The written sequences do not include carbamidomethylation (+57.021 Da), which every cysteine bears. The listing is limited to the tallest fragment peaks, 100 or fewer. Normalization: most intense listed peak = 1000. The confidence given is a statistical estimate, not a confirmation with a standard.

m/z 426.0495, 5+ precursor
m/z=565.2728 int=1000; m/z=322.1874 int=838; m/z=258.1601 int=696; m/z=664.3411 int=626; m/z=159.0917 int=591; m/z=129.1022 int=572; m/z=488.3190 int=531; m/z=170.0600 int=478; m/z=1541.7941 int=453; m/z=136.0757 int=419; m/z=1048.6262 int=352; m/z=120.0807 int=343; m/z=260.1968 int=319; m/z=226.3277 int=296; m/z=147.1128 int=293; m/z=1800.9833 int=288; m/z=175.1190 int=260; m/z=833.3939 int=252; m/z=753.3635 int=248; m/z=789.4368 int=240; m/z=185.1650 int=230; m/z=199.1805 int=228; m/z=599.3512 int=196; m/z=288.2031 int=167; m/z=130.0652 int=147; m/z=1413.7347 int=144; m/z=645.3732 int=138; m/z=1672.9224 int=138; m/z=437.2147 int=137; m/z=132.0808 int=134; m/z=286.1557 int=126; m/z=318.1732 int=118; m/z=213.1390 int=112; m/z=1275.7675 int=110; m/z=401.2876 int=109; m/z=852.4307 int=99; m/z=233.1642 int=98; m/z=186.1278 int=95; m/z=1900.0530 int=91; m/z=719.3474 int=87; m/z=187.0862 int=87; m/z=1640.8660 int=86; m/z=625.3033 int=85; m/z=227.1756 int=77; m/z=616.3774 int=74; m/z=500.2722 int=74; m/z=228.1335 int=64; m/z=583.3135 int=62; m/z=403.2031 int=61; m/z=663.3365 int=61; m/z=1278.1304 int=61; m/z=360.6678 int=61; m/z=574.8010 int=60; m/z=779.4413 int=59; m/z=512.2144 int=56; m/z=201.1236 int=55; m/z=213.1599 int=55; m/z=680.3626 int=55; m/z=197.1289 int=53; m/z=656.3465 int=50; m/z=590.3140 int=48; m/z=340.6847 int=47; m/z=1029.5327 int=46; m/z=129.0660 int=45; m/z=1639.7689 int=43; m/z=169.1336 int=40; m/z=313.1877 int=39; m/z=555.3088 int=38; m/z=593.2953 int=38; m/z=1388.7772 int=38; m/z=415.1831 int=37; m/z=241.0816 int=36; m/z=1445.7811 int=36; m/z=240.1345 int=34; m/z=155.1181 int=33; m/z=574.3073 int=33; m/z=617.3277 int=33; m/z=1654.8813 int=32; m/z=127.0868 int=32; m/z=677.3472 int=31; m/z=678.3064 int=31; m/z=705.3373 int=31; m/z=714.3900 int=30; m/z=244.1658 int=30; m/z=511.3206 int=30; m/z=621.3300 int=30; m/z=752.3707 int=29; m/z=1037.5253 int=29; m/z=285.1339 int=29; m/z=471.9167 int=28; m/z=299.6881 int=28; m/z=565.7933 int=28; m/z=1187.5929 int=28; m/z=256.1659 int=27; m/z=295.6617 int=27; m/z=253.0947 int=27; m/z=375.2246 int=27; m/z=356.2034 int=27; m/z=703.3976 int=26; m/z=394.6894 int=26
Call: ILVQARPGQDIRPIGHDIK
Conf.: 0.90
Molecular formula: C94H160N30O26; Protein's organism: Rattus norvegicus; Measured neutral mass: 2125.211 Da
Fragment matches:
m/z 129.1022: y1-H2O
m/z 147.1128: y1
m/z 199.1805: a2
m/z 227.1756: b2
m/z 228.1335: y6³⁺
m/z 260.1968: y2
m/z 375.2246: y3
m/z 714.3900: y13-H2O²⁺
m/z 779.4413: y7
m/z 1048.6262: y9
m/z 1445.7811: y13
m/z 1672.9224: y15
m/z 1800.9833: y16
m/z 1900.0530: y17
Probable co-eluting peptide: LKEEYQSLIR, 3+, precursor 426.91. Ions: y1 175.1190, y2 288.2031, y3 401.2876, y4 488.3190, b4 500.2722, y5 616.3774, b5 663.3365, y8 1037.5253

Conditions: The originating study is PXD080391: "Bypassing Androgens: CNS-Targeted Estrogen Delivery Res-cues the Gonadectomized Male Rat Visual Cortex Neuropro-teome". Taxonomy: Rattus norvegicus. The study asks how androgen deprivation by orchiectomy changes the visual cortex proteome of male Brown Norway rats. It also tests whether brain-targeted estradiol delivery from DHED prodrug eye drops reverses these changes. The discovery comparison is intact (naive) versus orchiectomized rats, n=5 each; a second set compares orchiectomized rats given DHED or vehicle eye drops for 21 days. Conditions of this sample: strain: Brown Norway; material: visual cortex; treatment: orchiectomy. The protease used was trypsin. Acquired on Orbitrap Exploris 480.